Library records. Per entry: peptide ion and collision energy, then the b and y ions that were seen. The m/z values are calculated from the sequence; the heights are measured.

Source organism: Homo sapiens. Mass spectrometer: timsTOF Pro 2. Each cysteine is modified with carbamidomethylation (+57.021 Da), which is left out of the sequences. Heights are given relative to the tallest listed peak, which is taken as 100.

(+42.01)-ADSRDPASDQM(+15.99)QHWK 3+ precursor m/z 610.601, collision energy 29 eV
1360.5433/14 b12
1146.4996/33 y9
1075.4625/24 y8
988.4305/31 y7
957.3908/26 b9
873.4036/35 y6
858.8734/41 y14 2+
842.3639/42 b8
842.3444/17 b14 2+
801.3599/28 y13 2+
757.8439/34 y12 2+
755.3318/63 b7
749.3048/52 b13 2+
745.3450/17 y5
684.2947/46 b6
622.2798/100 y10 2+
616.7460/68 b11 2+
598.3096/37 y4
587.2420/92 b5
538.2349/46 y8 2+
479.1991/38 b9 2+
472.2150/70 b4
470.2510/28 y3
373.1761/78 y5 2+
333.1921/38 y2

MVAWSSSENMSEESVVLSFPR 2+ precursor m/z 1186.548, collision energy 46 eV
1468.5719/38 b13
1380.6827/25 y12
1339.5293/45 b12
1210.4867/25 b11
1162.6102/23 y10
1123.4547/83 b10
1033.5676/22 y9
992.4142/28 b9
904.5251/48 y8
878.3713/23 b8
817.4930/69 y7
749.3287/48 b7
718.4246/52 y6
619.3562/50 y5
575.2646/55 b5
506.2722/81 y4
488.2326/100 b4
419.2401/23 y3
302.1533/53 b3
272.1717/37 y2

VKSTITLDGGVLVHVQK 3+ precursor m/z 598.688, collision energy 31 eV
1265.7212/22 y12
1184.6885/11 b12
1164.6736/19 y11
1071.6045/20 b11
1051.5895/79 y10
972.5360/48 b10
936.5625/49 y9
915.5146/21 b9
879.5411/22 y8
858.4931/36 b8
847.9936/40 y16 2+
824.4750/39 b16 2+
822.5196/40 y7
783.9461/48 y15 2+
760.4457/20 b15 2+
743.4662/30 b7
740.4301/5 y14 2+
723.4512/100 y6
710.9116/22 b14 2+
689.9062/32 y13 2+
633.3643/30 y12 2+
630.3821/24 b6
610.3671/78 y5
582.8404/28 y11 2+
536.3058/24 b11 2+
529.3344/27 b5
526.2984/74 y10 2+
511.2987/53 y4
458.2609/15 b9 2+
440.2742/36 y8 2+
429.7502/36 b8 2+
416.2504/17 b4
411.7634/68 y7 2+
374.2398/27 y3
372.2367/15 b7 2+
362.2292/40 y6 2+
315.2027/22 b3
275.1714/24 y2
228.1707/32 b2

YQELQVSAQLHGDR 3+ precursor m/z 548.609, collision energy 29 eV
1110.5651/46 y10
1047.5105/25 b9
982.5065/48 y9
883.4380/100 y8
796.4060/40 y7
761.3828/21 b6
725.3689/15 y6
677.8411/46 b12 2+
676.8495/46 y12 2+
662.3144/13 b5
612.3282/25 y11 2+
597.3104/36 y5
555.7861/59 y10 2+
534.2559/49 b4
491.7569/41 y9 2+
484.2263/28 y4
442.2227/32 y8 2+
421.1718/49 b3
347.1674/56 y3
292.1292/12 b2

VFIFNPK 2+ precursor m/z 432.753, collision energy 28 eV
765.4294/41 y6
618.3610/100 y5
505.2769/74 y4
358.2085/43 y3
247.1441/48 b2
244.1656/73 y2

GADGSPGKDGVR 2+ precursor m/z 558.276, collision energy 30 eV
987.4854/86 y10
872.4584/67 y9
815.4370/18 y8
728.4050/100 y7
670.3155/81 b8
446.2358/89 y4
331.2088/70 y3

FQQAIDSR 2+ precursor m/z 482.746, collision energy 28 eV
817.4163/12 y7
689.3577/100 y6
561.2991/19 y5
490.2620/9 y4
404.1928/14 b3
377.1779/18 y3
276.1343/22 b2
262.1510/21 y2

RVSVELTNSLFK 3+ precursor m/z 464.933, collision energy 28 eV
951.5146/49 y8
899.4945/4 b8
822.4720/40 y7
785.4516/15 b7
709.3879/34 y6
684.4039/34 b6
608.3402/46 y5
571.3198/100 b5
494.2973/37 y4
442.2773/81 b4
407.2653/15 y3
393.2294/35 b7 2+
343.2088/57 b3
294.1812/45 y2
256.1768/36 b2

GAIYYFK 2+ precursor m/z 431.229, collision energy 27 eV
804.4291/38 y6
733.3920/100 y5
620.3079/88 y4
457.2445/29 y3
294.1812/61 y2

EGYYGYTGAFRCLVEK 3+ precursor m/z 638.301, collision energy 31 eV
1180.6143/28 y10
1079.5667/26 y9
951.5081/16 y7
892.4272/28 y15 2+
863.9165/24 y14 2+
804.4396/34 y6
782.3848/43 y13 2+
700.8532/100 y12 2+
672.3425/40 y11 2+
590.8108/26 y10 2+
513.1980/23 b4
375.2238/15 y3
350.1347/49 b3

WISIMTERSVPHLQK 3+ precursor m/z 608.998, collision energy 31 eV
1325.6995/16 y11
1300.6719/11 b11
1017.5186/21 b8
964.5687/17 y8
839.9403/18 b14 2+
819.9534/31 y14 2+
775.9110/14 b13 2+
763.4114/100 y13 2+
732.3749/22 b6
721.4355/4 y6
719.8954/63 y12 2+
719.3690/4 b12 2+
663.3533/36 y11 2+
650.8395/34 b11 2+
622.3671/36 y5
602.3132/21 b10 2+
597.8331/16 y10 2+
547.3093/38 y9 2+
525.3143/10 y4
388.2554/26 y3
387.2027/18 b3
361.2214/30 y6 2+
275.1714/30 y2

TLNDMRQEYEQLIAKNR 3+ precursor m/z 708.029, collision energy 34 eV
1408.6162/34 b11
1280.5576/21 b10
1263.6692/21 y10
1151.5150/18 b9
1134.6266/27 y9
1011.0153/77 y16 2+
988.4517/20 b8
971.5632/34 y8
954.4733/81 y15 2+
897.4518/44 y14 2+
842.5207/41 y7
839.9383/42 y13 2+
761.3538/43 b12 2+
714.4621/100 y6
704.8117/39 b11 2+
696.3675/72 y11 2+
632.3383/41 y10 2+
601.3780/89 y5
576.2611/93 b9 2+
567.8170/32 y9 2+
494.7295/93 b8 2+
488.2939/41 y4
486.2853/85 y8 2+
444.2089/6 b4
421.7640/24 y7 2+
417.2568/39 y3
289.1619/45 y2

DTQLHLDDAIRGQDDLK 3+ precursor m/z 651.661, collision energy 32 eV
1358.6910/18 y12
1245.6069/7 y11
1122.5426/18 b10
1009.4585/24 b9
938.4214/26 b8
919.4738/14 y16 2+
903.9345/36 b16 2+
868.9500/50 y15 2+
847.3925/100 b15 2+
831.4319/13 y7
823.3945/13 b7
804.9207/76 y14 2+
789.8790/6 b14 2+
748.3786/66 y13 2+
732.3655/9 b13 2+
708.3675/45 b6
679.8492/56 y12 2+
675.3308/43 y6
639.8255/28 b11 2+
623.3071/17 y11 2+
595.2834/43 b5
565.7936/53 y10 2+
508.2802/23 y9 2+
490.2508/16 y4
472.7616/20 y8 2+
458.2245/16 b4
416.2196/43 y7 2+
375.2238/25 y3
345.1405/37 b3
338.1690/37 y6 2+
298.1454/13 b5 2+
260.1969/29 y2